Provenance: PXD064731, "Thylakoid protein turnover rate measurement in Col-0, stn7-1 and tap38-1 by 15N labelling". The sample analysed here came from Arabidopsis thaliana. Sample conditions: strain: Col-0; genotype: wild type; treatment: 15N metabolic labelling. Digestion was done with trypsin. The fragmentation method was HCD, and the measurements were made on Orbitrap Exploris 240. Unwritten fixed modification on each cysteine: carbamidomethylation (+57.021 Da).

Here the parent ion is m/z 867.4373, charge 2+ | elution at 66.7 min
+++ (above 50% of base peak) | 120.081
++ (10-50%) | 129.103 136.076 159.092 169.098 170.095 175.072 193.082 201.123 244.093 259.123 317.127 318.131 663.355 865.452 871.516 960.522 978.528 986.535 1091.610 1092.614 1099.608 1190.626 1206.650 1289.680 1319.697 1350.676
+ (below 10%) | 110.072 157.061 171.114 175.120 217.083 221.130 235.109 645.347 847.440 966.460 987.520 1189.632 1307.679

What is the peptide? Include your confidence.
1) LSDPLHTTIIDTFSSS - confident

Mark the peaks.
{"193.082": "y2", "201.123": "b2", "663.355": "b6", "865.452": "b8", "978.528": "b9", "1091.610": "b10", "1206.650": "b11", "1307.679": "b12", "175.072": "y2-H2O", "645.347": "b6-H2O", "847.440": "b8-H2O", "960.522": "b9-H2O", "1289.680": "b12-H2O", "217.083": "int. DT", "235.109": "int. FS", "110.072": "immonium H", "120.081": "immonium F", "1092.614": "b10 iso1"}

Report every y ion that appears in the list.
y2.

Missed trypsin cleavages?
None were missed.